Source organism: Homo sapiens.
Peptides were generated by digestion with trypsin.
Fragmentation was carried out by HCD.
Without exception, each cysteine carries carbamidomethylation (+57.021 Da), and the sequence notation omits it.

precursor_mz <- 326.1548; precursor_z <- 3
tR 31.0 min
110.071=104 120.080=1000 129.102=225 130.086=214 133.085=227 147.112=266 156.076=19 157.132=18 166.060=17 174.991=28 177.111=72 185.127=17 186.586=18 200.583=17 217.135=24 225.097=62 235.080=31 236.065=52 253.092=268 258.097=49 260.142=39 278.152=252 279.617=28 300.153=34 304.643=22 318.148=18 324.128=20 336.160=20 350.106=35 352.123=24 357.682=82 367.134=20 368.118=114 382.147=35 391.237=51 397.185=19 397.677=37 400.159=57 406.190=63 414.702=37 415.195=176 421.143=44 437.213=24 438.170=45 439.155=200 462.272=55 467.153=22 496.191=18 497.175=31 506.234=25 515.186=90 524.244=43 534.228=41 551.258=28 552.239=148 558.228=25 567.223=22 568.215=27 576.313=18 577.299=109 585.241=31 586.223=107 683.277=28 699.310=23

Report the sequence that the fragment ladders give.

Precursor m/z 326.1548, charge 3+, neutral mass 975.443 Da.

Take water plus a proton (19.018) as the start and read the y series from the C-terminus:
y1 147.112: +128.094 = K
y2 278.152: +131.040 = M
y3 391.237: +113.085 = L/I
y4 462.272: +71.035 = A
y5 577.299: +115.027 = tentatively D
From the final y ion to the whole peptide (MH+): 399.15 = a gap of unknown composition

Series: b; read from: N-terminus; start: a proton (1.007):
b ion 400.159: +399.152 = a gap of unknown composition
b ion 515.186: +115.027 = tentatively D
b ion 586.223: +71.037 = A
b ion 699.310: +113.087 = L/I
MH+ - H2O - last b ion: 259.13 = maybe K + M; order not shown

That gives (399.152 Da)(115.027 Da)ALMK; these steps do not settle the rest. Read L as L or I.

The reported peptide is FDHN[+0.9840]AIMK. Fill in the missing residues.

- FDH: calculated 399.154, observed 399.152
- N[+0.9840]: calculated 115.027, observed 115.027
Whole peptide: calculated 975.448 Da, measured 975.443.

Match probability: 0.99
Marked peaks: 147.112 y1, 278.152 y2, 391.237 y3, 462.272 y4, 577.299 y5, 357.682 y6(2+), 415.195 y7(2+), 400.159 b3, 200.583 b3(2+), 515.186 b4, 258.097 b4(2+), 586.223 b5, 699.310 b6, 129.102 y1-H2O, 130.086 y1-NH3, 260.142 y2-H2O, 406.190 y7-H2O(2+), 382.147 b3-H2O, 497.175 b4-H2O, 568.215 b5-H2O, 558.228 a5, 157.132 int(AI-CO), 185.127 int(AI), 225.097 int(DH-CO), 253.092 int(DH), 300.153 int(N[+0.9840]AI), 324.128 int(HN[+0.9840]A), 368.118 int(DHN[+0.9840]), 437.213 int(HN[+0.9840]AI), 439.155 int(DHN[+0.9840]A), 110.071 imm. H, 120.080 imm. F